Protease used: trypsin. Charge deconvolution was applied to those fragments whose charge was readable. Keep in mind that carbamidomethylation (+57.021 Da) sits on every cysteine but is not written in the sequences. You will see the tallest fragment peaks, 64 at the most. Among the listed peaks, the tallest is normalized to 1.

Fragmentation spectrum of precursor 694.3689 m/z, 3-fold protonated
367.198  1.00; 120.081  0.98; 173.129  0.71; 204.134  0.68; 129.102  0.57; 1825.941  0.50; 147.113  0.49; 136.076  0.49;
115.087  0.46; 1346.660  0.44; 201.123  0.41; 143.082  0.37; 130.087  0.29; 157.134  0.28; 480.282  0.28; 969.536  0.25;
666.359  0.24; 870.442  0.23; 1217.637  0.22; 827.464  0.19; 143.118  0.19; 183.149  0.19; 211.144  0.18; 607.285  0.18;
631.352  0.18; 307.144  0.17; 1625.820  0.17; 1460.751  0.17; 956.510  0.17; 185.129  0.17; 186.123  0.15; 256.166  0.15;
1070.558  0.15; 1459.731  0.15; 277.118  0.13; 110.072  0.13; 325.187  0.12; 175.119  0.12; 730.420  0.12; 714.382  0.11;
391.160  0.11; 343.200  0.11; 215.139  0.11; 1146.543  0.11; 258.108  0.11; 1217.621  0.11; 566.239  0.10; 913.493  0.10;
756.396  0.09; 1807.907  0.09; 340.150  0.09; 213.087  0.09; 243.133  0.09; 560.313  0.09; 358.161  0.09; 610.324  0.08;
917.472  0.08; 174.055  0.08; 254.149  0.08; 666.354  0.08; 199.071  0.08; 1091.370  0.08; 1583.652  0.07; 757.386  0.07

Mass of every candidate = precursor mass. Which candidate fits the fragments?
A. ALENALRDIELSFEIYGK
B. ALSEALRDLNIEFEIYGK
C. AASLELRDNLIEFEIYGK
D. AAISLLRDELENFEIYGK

AAISLLRDELENFEIYGK, option D. The b and y ion matches total 7 for A, 7 for B, 7 for C and 12 for D.

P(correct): 99%
Peaks accounted for:
* 147.11 = y1
* 204.13 = y2
* 367.20 = y3
* 480.28 = y4
* 756.40 = y6
* 870.44 = y7
* 1625.82 = y13
* 1825.94 = y15
* 143.08 = b2
* 256.17 = b3
* 343.20 = b4
* 969.54 = b9
* 129.10 = y1-H2O
* 130.09 = y1-NH3
* 186.12 = y2-H2O
* 325.19 = b4-H2O
* 115.09 = a2
* 157.13 = internal AI-CO
* 173.13 = internal IS-CO
* 185.13 = internal AI
* 201.12 = internal IS
* 215.14 = internal EL-CO
* 243.13 = internal EL
* 277.12 = internal FE
* 340.15 = internal DEL-H2O
* 358.16 = internal DEL
* 391.16 = internal ENF
* 120.08 = imm. F
* 136.08 = imm. Y